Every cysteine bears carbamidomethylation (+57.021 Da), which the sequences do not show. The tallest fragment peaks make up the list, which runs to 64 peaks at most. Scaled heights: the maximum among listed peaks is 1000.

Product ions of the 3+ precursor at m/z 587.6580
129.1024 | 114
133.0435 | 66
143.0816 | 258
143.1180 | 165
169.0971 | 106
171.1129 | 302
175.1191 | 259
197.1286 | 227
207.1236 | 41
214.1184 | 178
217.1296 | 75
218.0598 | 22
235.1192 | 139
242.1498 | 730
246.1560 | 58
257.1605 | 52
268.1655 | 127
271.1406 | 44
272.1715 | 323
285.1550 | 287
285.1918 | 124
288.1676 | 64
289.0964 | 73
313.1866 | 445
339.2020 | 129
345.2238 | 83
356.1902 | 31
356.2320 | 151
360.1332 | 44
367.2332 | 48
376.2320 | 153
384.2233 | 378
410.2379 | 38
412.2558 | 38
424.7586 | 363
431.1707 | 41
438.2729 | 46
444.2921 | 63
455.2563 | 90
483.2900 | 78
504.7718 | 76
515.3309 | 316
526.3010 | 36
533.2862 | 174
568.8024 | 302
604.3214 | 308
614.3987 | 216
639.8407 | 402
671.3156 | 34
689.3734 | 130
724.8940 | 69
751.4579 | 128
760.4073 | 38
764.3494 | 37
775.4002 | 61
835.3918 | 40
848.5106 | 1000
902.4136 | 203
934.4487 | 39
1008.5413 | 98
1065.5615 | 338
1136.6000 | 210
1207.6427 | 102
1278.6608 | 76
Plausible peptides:
1. AAVAAVAAAGCPHVAVVAR, 99%
Calculated mass: 1759.9516 Da; Explained intensity: 77%; Cleavages seen: 17 of 18; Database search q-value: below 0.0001; Organism: Frankia alni; Neutral mass: 1759.952 Da
Assigned peaks: immonium C(cam) at 133.0435 | b2 at 143.0816 | internal-AV-CO at 143.1180 | internal-AV at 171.1129 | y1 at 175.1191 | internal-PH-CO at 207.1236 | internal-AAA at 214.1184 | internal-GC at 218.0598 | internal-PH at 235.1192 | b3 at 242.1498 | y2 at 246.1560 | internal-AAAG at 271.1406 | a4 at 285.1918 | internal-AGC at 289.0964 | b4 at 313.1866 | y3 at 345.2238 | a5 at 356.2320 | internal-AAGC at 360.1332 | y7^2 at 376.2320 | b5 at 384.2233 | y8^2 at 424.7586 | y4 at 444.2921 | b6 at 483.2900 | y9^2 at 504.7718 | y5 at 515.3309 | y10^2 at 533.2862 | y11^2 at 568.8024 | y12^2 at 604.3214 | y6 at 614.3987 | y13^2 at 639.8407 | y14^2 at 689.3734 | y15^2 at 724.8940 | y7 at 751.4579 | y16^2 at 760.4073 | y8 at 848.5106 | y9 at 1008.5413 | y10 at 1065.5615 | y11 at 1136.6000 | y12 at 1207.6427

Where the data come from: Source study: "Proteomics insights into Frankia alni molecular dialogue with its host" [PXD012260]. Derived from Frankia alni ACN14a. The sample: strain: ACN14a. Protease: trypsin. MS/MS acquired on Q Exactive.